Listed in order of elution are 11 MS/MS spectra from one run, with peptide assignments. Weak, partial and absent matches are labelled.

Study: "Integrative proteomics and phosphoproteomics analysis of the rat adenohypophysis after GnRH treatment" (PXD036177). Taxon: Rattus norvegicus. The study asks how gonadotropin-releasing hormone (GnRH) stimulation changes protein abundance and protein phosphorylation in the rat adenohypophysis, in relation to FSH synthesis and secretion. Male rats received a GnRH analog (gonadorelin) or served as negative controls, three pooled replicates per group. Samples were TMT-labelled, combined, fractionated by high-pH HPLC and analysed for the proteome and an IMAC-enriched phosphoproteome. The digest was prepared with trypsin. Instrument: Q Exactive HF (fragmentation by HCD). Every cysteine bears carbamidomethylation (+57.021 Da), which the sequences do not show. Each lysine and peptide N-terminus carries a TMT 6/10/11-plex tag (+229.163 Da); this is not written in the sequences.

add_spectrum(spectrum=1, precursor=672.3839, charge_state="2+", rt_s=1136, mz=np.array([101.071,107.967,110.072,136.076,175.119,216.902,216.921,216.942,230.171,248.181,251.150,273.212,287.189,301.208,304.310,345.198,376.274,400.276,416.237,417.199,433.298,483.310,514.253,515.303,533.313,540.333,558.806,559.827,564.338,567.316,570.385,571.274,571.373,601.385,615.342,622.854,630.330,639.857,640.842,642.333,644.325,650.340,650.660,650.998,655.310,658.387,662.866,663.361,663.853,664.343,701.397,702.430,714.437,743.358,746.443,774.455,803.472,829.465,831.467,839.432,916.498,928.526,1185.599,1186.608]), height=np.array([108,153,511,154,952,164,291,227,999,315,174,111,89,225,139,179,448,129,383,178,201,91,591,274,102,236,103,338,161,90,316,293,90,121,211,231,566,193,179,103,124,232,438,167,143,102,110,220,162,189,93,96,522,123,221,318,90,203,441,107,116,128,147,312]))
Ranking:
  DAPETPAGK [0.90]
Calculated monoisotopic mass: 1342.7498 Da | Explained intensity: 20% | Bonds covered: 7 of 8 | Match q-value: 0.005 | Neutral mass: 1342.753 Da
Ion assignments: intact tag (230.17), b1 (345.20), y1 (376.27), b2 (416.24), y2 (433.30), y4 (601.39), b4 (642.33), y5 (702.43), y6 (831.47), y7 (928.53)

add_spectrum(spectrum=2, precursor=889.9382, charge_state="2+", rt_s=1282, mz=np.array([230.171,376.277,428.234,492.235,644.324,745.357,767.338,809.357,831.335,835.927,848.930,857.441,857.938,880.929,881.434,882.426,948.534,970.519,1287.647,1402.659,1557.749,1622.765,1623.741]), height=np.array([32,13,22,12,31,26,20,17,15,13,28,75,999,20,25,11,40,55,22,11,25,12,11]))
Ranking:
  M(ox)DSTEPPYSQK plus a sodium ion in place of a proton (+21.982 Da), site not determined [0.40]
Neutral mass: 1777.862 Da
Ion assignments: intact tag (230.17), y1 (376.28), b2-64 (428.23), b2 (492.24), y9^2+ (644.32), b5-64 (767.34), b5 (831.34), precursor-64^2+ (857.94), precursor-18^2+ (880.93), precursor-17^2+ (881.43), y6 (948.53), y9 (1287.65), y10 (1402.66)

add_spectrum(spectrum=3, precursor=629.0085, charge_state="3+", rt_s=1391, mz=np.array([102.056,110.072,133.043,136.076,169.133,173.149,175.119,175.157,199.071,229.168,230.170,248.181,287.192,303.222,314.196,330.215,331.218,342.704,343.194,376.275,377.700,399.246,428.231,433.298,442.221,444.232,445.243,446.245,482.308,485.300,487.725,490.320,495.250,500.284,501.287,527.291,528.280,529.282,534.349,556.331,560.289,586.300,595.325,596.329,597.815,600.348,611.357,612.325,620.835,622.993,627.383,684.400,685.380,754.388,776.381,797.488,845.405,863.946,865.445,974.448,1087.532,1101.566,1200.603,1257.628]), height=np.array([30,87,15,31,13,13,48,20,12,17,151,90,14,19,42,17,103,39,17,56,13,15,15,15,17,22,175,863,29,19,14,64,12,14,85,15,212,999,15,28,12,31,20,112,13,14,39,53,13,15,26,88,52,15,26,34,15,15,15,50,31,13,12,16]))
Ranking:
  GIFLHLSNQHEFGR isolated at M+1 [0.25]
  GIFHLLSNQHEFGR isolated at M+1 [0.10]
Neutral mass: 1884.004 Da (M+1 peak)
Ion assignments (top candidate): imm(E) (102.06), imm(H) (110.07), y1 (175.12), intact tag (230.17), b1 (287.19), b5^2+ (399.25), y8^2+ (487.73), b8^2+ (556.33), b9-18^2+ (611.36), precursor-17^3+ (622.99), b5 (797.49), y8 (974.45), y9 (1087.53)

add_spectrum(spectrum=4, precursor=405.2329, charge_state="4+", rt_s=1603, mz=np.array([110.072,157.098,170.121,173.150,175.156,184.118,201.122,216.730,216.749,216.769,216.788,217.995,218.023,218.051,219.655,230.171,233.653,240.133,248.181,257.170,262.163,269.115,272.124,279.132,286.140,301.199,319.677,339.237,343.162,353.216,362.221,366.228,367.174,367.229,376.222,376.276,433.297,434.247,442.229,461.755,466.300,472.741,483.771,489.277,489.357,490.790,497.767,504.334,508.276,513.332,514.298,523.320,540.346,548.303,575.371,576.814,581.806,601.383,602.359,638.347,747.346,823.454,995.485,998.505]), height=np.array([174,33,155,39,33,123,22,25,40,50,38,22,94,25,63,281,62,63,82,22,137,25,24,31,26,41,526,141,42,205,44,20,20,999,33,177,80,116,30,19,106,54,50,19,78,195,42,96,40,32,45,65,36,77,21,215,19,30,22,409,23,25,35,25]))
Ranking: none found
Neutral mass: 1616.902 Da

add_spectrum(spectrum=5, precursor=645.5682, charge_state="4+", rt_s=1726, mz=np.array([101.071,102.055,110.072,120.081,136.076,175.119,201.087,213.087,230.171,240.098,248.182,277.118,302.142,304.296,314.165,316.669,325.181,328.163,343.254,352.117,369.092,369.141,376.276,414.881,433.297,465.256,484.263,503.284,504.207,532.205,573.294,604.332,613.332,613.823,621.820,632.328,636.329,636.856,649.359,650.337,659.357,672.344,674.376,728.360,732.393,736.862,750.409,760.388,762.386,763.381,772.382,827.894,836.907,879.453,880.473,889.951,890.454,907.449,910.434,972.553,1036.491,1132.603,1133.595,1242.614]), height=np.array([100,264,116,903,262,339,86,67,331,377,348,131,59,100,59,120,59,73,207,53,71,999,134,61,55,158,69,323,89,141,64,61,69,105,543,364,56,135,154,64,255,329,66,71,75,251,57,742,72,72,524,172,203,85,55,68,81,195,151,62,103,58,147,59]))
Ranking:
  ICEQFEAETPTDSEATHRAR isolated at M+2 [0.70]
Neutral mass: 2578.244 Da (M+2 peak)
Ion assignments: imm(Q) (101.07), imm(E) (102.06), imm(H) (110.07), imm(F) (120.08), y1 (175.12), intact tag (230.17), b1 (343.25), b2 (503.28), a3 (604.33), b3 (632.33), a4 (732.39), b4 (760.39), a5 (879.45), b5 (907.45), y8-17 (910.43), b6 (1036.49)

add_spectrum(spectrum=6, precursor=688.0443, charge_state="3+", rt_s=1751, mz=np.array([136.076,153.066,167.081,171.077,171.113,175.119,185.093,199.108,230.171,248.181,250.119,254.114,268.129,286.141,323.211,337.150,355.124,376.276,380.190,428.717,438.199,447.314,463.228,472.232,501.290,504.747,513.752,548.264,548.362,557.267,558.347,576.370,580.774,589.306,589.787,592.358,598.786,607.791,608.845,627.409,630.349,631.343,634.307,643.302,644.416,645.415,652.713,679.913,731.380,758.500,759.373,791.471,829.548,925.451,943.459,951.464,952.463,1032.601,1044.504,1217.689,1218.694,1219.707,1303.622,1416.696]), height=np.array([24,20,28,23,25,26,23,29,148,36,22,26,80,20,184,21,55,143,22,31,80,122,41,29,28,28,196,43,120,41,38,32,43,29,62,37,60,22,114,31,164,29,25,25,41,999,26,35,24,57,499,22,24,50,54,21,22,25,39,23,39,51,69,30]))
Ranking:
  AAEEEPSTSTAIPTAK isolated at M+1 [0.99]
Calculated monoisotopic mass: 2060.1043 Da | Explained intensity: 61% | Bonds covered: 9 of 15 | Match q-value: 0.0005 | Neutral mass: 2061.111 Da (M+1 peak)
Ion assignments: int(PS-18) (167.08), int(PT-28) (171.11), int(PS) (185.09), int(PT) (199.11), intact tag (230.17), int(PST-18) (268.13), int(PST) (286.14), y4^2+ (323.21), y1 (376.28), y2 (447.31), b3 (501.29), y3 (548.36), y4-18 (627.41), y4 (645.42), a5 (731.38), y5 (758.50), b5 (759.37), b7-18 (925.45), b7 (943.46), b8 (1044.50), b11 (1303.62), b12 (1416.70)

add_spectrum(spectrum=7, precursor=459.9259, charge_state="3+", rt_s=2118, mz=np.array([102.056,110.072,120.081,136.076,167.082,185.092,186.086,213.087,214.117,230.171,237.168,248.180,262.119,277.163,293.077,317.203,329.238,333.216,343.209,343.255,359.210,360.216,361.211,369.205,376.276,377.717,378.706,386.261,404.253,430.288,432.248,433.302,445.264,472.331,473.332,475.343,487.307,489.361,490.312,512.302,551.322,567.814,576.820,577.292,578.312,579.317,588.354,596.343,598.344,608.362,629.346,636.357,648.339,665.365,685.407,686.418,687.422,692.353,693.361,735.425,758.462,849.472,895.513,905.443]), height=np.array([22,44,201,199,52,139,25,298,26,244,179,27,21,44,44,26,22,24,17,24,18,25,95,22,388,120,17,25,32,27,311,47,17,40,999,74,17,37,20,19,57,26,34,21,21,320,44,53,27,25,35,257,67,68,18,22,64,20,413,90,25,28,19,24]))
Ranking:
  MAFNPDPK [0.99]
Calculated monoisotopic mass: 1376.7528 Da | Explained intensity: 67% | Bonds covered: 7 of 7 | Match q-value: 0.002 | Neutral mass: 1376.756 Da
Ion assignments: imm(F) (120.08), int(PD-28) (185.09), int(PD) (213.09), intact tag (230.17), y2^2+ (237.17), int(FN) (262.12), a1 (333.22), y4^2+ (343.21), b1 (361.21), y1 (376.28), a2 (404.25), b2 (432.25), y2 (473.33), a3 (551.32), b3 (579.32), y3 (588.35), a4 (665.37), y4 (685.41), b4 (693.36), b6 (905.44)

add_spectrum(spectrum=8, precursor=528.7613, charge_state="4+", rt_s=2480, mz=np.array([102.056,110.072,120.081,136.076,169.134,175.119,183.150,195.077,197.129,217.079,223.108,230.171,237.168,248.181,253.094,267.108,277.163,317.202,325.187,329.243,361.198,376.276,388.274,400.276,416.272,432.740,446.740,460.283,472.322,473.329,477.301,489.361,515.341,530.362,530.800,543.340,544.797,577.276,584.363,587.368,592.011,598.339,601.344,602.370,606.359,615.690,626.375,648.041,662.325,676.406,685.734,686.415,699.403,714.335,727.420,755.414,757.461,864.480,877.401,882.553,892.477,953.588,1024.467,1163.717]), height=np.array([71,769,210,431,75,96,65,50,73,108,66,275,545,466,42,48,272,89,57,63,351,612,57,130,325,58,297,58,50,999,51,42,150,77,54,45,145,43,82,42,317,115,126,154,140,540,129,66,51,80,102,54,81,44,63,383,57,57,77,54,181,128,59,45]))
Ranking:
  SVVSYADHFYHTDWR [0.99]
Calculated monoisotopic mass: 2111.0064 Da | Explained intensity: 30% | Bonds covered: 10 of 14 | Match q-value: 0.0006 | Neutral mass: 2111.016 Da
Ion assignments: imm(H) (110.07), imm(F) (120.08), imm(Y) (136.08), y1 (175.12), intact tag (230.17), b1 (317.20), y2 (361.20), a2 (388.27), b2 (416.27), b3 (515.34), y4 (577.28), b4-18 (584.36), b4 (602.37), y5 (714.34), y6 (877.40), y7 (1024.47)

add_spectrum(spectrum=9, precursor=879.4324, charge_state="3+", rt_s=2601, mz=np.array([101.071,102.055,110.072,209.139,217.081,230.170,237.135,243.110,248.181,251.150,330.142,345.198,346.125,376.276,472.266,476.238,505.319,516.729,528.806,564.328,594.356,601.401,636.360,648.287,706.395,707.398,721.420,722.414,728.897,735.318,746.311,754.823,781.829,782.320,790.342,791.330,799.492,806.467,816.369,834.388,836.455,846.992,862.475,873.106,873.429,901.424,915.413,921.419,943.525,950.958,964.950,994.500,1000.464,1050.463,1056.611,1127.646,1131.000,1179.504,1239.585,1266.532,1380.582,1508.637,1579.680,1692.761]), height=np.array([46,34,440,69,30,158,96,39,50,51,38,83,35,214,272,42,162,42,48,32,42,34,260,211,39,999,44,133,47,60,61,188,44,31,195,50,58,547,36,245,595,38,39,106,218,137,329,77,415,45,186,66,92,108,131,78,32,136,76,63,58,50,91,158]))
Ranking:
  DMGDSVSEESNQALHVAMEK isolated at M+1 [0.99]
Calculated monoisotopic mass: 2634.2671 Da | Explained intensity: 76% | Bonds covered: 18 of 19 | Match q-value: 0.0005 | Neutral mass: 2635.275 Da (M+1 peak)
Ion assignments: imm(Q) (101.07), imm(E) (102.06), imm(H) (110.07), int(HV-28) (209.14), int(SE) (217.08), intact tag (230.17), int(HV) (237.14), int(NQ) (243.11), int(LH) (251.15), int(SNQ) (330.14), b1 (345.20), int(SEE) (346.13), y1 (376.28), y6^2+ (472.27), b2 (476.24), y2 (505.32), y7^2+ (528.81), y8^2+ (564.33), y3 (636.36), b4 (648.29), y4 (707.40), y11^2+ (728.90), b5 (735.32), y5 (806.47), b6-18 (816.37), b6 (834.39), precursor-17^3+ (873.43), b15^2+ (915.41), b7 (921.42), y6 (943.53), b16^2+ (964.95), y16^2+ (994.50), b17^2+ (1000.46), b8 (1050.46), y7 (1056.61), y8 (1127.65), b9 (1179.50), b10 (1266.53), b11 (1380.58), b12 (1508.64), b13 (1579.68), b14 (1692.76)

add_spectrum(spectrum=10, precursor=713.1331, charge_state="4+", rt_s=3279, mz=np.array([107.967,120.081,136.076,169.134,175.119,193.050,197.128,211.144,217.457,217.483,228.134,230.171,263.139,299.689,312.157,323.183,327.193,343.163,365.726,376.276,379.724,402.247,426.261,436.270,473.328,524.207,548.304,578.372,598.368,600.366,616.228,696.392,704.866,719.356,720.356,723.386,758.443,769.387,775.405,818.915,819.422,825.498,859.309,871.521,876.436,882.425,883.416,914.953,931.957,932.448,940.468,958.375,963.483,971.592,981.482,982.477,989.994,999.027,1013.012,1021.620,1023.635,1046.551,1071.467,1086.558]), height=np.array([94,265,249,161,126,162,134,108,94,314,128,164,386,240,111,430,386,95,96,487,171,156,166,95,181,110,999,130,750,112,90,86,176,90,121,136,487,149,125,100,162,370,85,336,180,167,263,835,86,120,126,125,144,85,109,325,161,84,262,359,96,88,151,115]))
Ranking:
  FGNPLLVQDVESYDPVLNPVLNR and a sodium ion in place of a proton (+21.982 Da), position not fixed by the fragments [0.90]
Neutral mass: 2848.503 Da
Ion assignments: imm(F) (120.08), imm(Y) (136.08), int(PV-28) (169.13), y1 (175.12), int(PV) (197.13), int(PL) (211.14), int(VQ) (228.13), intact tag (230.17), y5^2+ (299.69), int(VQD) (343.16), y3 (402.25), b3 (548.30), y5 (598.37), y12^2+ (704.87), b5 (758.44), y13^2+ (769.39), y14^2+ (818.92), y14^2+ isotope (819.42), y7 (825.50), b6 (871.52), y15^2+ (876.44), y16-17^2+ (931.96), y16^2+ (940.47), y17-17^2+ (981.48), y17^2+ (989.99), y9 (1021.62), y18^2+ (1046.55)

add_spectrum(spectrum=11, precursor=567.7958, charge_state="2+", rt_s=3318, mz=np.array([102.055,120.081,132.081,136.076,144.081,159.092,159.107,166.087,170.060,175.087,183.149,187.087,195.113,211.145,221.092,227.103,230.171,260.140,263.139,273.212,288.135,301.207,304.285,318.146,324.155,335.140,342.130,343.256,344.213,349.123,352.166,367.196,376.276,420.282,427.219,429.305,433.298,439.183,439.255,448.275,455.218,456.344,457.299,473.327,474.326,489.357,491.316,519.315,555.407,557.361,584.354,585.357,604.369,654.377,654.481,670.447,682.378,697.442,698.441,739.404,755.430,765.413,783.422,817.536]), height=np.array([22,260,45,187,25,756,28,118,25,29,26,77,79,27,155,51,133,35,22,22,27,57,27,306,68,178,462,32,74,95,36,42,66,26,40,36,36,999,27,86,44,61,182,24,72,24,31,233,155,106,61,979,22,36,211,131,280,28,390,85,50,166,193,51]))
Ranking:
  AFAYTWF [0.98]
Calculated monoisotopic mass: 1133.5749 Da | Explained intensity: 32% | Bonds covered: 6 of 6 | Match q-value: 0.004 | Neutral mass: 1133.577 Da
Ion assignments: imm(F) (120.08), imm(Y) (136.08), imm(W) (159.09), y1 (166.09), intact tag (230.17), a1 (273.21), b1 (301.21), y2 (352.17), a2 (420.28), b2 (448.28), a3 (491.32), b3 (519.32), a4 (654.38), b4 (682.38), a5 (755.43), b5-18 (765.41), b5 (783.42)